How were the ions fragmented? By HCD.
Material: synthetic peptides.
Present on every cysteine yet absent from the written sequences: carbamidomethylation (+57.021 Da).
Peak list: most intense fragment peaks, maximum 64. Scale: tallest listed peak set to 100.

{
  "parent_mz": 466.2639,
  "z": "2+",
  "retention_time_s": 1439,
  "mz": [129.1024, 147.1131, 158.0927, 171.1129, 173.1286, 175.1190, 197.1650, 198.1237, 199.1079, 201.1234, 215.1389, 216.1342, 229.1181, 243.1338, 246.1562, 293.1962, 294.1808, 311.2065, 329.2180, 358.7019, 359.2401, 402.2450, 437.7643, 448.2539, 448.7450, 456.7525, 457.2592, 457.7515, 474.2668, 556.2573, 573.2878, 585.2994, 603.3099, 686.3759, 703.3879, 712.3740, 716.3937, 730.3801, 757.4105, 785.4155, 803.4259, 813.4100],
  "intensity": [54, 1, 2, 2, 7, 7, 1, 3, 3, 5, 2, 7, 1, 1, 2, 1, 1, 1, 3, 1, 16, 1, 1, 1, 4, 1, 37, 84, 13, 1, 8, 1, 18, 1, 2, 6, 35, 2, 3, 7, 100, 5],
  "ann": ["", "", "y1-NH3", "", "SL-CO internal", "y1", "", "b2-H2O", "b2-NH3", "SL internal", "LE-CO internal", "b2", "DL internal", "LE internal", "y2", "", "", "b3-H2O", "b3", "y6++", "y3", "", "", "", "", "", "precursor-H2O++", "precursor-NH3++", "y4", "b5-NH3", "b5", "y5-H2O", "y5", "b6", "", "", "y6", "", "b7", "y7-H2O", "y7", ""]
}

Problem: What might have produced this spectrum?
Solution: KSLEDLAR
Confidence: 99%

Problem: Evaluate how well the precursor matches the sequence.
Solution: Compared with the calculated m/z (466.2640), the error amounts to -0.2 ppm.

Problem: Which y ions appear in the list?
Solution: y1, y2, y3, y4, y5, y6 and y7.